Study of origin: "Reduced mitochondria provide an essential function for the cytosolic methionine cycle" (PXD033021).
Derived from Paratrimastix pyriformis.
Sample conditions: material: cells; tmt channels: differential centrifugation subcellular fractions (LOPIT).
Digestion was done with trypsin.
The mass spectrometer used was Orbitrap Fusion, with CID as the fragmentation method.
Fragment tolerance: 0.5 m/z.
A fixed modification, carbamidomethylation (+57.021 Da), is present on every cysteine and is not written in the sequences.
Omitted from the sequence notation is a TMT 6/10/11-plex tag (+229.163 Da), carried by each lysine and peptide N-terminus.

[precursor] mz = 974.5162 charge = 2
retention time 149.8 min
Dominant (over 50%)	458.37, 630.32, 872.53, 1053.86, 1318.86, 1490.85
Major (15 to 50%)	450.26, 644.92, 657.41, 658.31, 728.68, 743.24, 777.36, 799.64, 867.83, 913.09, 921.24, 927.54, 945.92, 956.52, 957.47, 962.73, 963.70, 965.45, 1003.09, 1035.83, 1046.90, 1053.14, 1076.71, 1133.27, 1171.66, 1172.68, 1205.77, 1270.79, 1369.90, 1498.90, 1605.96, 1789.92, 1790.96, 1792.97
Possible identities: {"LDGDIELGEVVEGFAR": "firm"}
PTMs: only the fixed ones
Chemical formula: C83[13C]4H139N20[15N]O29
Mass error: +1.4 ppm
Matched intensity: 55%
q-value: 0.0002
Protein: Uncharacterized protein (PAPYR_1803, A0ABQ8URB5)
Protein positions: 761-776
Observed mass: 1947.018 Da
Order not shown by the fragments: G3-D4, L7-E9, G13-R16
Ions assigned:
y4: 450.26
y7: 777.36
y10: 1076.71
y11: 1205.77
y12: 1318.86
y14: 1490.85
y15: 1605.96
b2: 458.37
b4: 630.32
b5: 743.24
b6: 872.53
b9: 1171.66
b10: 1270.79
b11: 1369.90
b12: 1498.90
p-H2O^2+: 965.45
b9 isotope: 1172.68